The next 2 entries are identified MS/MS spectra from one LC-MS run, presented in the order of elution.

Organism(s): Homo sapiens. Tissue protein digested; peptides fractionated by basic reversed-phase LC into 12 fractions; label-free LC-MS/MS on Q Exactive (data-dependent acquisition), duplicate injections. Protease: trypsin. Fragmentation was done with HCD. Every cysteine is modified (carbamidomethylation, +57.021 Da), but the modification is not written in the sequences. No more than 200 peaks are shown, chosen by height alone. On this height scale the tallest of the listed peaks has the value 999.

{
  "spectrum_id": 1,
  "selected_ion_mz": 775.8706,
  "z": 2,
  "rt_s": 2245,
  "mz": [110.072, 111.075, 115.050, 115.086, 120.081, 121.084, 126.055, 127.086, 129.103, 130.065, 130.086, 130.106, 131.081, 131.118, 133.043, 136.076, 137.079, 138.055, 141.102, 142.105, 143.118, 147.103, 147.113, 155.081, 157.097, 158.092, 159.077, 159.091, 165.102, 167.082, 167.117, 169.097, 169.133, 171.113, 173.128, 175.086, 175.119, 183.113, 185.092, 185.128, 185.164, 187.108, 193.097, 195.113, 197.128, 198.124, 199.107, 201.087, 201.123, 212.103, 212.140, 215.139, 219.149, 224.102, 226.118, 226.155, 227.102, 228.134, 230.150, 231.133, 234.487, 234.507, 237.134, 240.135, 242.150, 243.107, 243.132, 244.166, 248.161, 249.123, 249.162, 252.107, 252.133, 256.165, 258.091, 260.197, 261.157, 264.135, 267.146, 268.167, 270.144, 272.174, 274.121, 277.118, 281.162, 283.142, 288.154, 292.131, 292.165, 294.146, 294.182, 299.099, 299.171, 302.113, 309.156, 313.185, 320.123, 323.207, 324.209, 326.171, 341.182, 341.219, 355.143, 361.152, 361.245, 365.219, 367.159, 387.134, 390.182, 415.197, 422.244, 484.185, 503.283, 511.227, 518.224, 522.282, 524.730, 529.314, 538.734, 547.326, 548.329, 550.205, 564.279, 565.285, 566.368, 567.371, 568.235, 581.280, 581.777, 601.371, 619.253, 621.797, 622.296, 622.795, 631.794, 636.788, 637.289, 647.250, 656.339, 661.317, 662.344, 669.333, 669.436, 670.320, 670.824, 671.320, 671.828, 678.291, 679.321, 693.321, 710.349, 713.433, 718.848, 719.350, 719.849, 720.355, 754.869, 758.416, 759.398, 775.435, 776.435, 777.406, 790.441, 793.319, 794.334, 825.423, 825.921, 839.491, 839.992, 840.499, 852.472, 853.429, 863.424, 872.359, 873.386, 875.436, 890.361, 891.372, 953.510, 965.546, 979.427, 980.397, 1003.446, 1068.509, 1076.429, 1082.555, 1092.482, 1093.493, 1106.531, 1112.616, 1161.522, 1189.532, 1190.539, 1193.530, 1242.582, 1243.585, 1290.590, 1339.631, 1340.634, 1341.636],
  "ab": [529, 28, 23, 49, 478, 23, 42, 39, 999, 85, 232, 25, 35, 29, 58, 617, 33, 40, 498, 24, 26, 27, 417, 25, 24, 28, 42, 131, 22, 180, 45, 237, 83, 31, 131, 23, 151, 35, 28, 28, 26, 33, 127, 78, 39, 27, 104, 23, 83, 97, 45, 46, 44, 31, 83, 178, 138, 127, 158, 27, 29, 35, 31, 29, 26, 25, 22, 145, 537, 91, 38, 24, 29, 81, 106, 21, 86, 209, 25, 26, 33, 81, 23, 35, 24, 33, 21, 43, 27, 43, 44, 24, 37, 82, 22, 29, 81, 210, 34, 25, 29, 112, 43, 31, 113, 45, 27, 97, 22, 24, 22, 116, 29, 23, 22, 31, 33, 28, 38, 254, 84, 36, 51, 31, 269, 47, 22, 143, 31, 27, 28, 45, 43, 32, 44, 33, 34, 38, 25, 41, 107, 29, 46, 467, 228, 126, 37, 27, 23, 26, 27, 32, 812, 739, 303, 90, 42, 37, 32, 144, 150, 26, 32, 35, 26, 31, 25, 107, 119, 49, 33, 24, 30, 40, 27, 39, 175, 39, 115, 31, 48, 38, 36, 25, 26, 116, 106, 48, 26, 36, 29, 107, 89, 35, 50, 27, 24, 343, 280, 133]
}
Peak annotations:
147.113  y1 +K
248.161  y2 +T
361.245  y3 +L
547.326  y4 +W
662.344  y5 +D
790.441  y6 +K
953.510  y7 +Y
1082.555  y8 +E
1242.582  y9 +C
621.797  y9++
1339.631  y10 +P
670.320  y10++
718.848  y11++ +P
115.050  b1 +(carb)-A
212.103  b2 +P
309.156  b3 +P
129.103  y1-H2O
130.086  y1-NH3
230.150  y2-H2O
231.133  y2-NH3
529.314  y4-H2O
661.317  y10-H2O++
872.359  b7-NH3
281.162  a3
355.143  int. PPC
387.134  int. PCE
415.197  int. DWL
484.185  int. PPCE
647.250  int. PPCEY
678.291  int. PCEYK
793.319  int. PCEYKD
133.043  imm. C(cam)
136.076  imm. Y
159.091  imm. W
130.106  y1-H2O isotope
137.079  imm. Y isotope
249.162  y2 isotope
548.329  y4 isotope
622.296  y9++ isotope
622.795  y9++ 2nd isotope
670.824  y10++ isotope
719.350  y11++ isotope
719.849  y11++ 2nd isotope
720.355  y11++ 3rd isotope
1243.585  y9 isotope
1340.634  y10 isotope
1341.636  y10 2nd isotope
Proposed peptide: (carb)-APPCEYKDWLTK, 99%
Share of listed intensity explained: 46%
Cleavages seen: 11 of 11
Taxon: Homo sapiens

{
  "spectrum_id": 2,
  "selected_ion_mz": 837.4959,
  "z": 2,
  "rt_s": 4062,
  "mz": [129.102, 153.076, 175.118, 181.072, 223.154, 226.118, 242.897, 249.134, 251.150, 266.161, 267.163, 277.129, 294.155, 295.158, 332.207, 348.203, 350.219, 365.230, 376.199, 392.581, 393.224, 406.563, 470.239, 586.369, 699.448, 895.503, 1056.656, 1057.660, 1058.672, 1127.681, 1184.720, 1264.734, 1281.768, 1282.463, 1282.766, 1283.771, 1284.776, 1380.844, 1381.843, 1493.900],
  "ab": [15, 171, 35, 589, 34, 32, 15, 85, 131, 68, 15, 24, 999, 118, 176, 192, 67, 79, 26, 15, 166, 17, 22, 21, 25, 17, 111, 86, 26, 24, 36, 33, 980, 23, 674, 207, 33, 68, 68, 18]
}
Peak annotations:
175.118  y1 +R
586.369  y5
699.448  y6 +L
1056.656  y9 +PFL
1127.681  y10 +A
1184.720  y11 +G
1281.768  y12 +P
1380.844  y13 +V
1493.900  y14 +L
181.072  b1 +(carb)-H
294.155  b2 +L
393.224  b3 +V
1264.734  y12-NH3
153.076  a1
266.161  a2
365.230  a3
226.118  int. PGA
470.239  int. PGAPF
267.163  a2 isotope
295.158  b2 isotope
1057.660  y9 isotope
1058.672  y9 2nd isotope
1282.766  y12 isotope
1283.771  y12 2nd isotope
1284.776  y12 3rd isotope
1381.843  y13 isotope
Proposed peptide: (carb)-HLVPGAPFLLQALVR, 99%
Share of listed intensity explained: 85%
Cleavages seen: 9 of 14